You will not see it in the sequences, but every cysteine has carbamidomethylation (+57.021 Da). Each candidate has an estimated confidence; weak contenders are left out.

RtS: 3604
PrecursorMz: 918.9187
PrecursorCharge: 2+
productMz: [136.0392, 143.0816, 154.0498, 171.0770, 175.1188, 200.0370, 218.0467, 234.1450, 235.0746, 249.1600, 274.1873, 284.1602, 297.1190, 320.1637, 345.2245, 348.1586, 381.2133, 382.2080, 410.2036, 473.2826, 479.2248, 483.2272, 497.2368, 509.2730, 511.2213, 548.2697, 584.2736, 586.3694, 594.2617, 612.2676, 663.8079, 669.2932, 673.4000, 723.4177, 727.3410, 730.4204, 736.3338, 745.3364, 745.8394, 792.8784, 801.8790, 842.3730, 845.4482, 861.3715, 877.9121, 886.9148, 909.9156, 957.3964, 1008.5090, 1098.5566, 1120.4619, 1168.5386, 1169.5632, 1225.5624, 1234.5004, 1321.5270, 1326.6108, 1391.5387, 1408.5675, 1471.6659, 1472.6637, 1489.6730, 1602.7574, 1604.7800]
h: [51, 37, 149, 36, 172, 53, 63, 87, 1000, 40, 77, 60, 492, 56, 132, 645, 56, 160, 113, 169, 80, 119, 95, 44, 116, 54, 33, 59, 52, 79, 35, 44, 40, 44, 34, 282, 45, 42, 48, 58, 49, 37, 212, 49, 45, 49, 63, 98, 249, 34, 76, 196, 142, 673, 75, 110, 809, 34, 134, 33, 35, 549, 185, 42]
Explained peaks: 171.08 [b(2)-CH4SO], 175.12 [y(1)], 235.07 [b(2)], 274.19 [y(2)], 284.16 [b(3)-CH4SO], 320.16 [a(3)], 345.22 [y(3)], 348.16 [b(3)], 473.28 [y(4)], 483.23 [a(4)], 511.22 [b(4)], 548.27 [b(5)-CH4SO], 584.27 [a(5)], 586.37 [y(5)], 594.26 [b(5)-H2O], 612.27 [b(5)], 663.81 [y(12)++], 669.29 [b(6)], 673.40 [y(6)], 730.42 [y(7)], 736.33 [y(13)-H2O++], 745.34 [y(13)++], 745.84 [y(13)++ 13C], 792.88 [y(14)-H2O++], 801.88 [y(14)++], 845.45 [y(8)], 886.91 [p-CH4SO++], 909.92 [p-H2O++], 1008.51 [y(9)], 1168.54 [y(10)], 1225.56 [y(11)], 1326.61 [y(12)], 1471.67 [y(13)-H2O], 1472.66 [y(13)-H2O 13C], 1489.67 [y(13)], 1602.76 [y(14)]
Potential peptides:
1. SM[Oxidation]IYTGCYDGSIQAVR (confident, 99%)
Modified residues: oxidation on M2
Calculated monoisotopic mass: 1835.8182 Da
Precursor error: +2.5 ppm
Explained intensity: 73%
Protein's organism: Homo sapiens
Measured neutral mass: 1835.823 Da

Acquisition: Source organism: Homo sapiens. Sample details: strain: U2OS; treatment: untreated; time: 0 h; extract: His10-SUMO-2 conjugate purification (denaturing). Protease: trypsin. Fragmentation used: HCD.